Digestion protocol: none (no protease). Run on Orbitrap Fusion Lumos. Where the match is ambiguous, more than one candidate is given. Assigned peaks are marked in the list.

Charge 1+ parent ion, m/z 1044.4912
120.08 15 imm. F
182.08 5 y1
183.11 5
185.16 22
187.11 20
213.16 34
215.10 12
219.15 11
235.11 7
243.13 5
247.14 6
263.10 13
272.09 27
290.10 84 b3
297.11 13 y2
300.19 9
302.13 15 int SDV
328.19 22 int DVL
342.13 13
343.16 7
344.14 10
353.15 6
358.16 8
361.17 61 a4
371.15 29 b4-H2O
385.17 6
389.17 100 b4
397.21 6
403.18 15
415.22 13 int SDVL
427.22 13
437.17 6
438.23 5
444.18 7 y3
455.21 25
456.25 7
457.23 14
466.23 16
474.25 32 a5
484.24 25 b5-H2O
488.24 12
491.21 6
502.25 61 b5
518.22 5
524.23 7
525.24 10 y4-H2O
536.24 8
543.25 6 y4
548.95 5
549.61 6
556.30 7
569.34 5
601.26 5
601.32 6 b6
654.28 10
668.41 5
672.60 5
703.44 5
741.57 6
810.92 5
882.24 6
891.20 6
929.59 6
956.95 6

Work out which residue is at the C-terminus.
It is tyrosine (Y).

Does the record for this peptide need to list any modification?
The answer is no.

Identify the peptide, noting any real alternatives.
SSDVLVFDY (high, 99%)

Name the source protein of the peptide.
Histone-binding protein RBBP4 (RBBP4, Q09028), residues 146 to 154 (not unique: other genes encoding it, 1).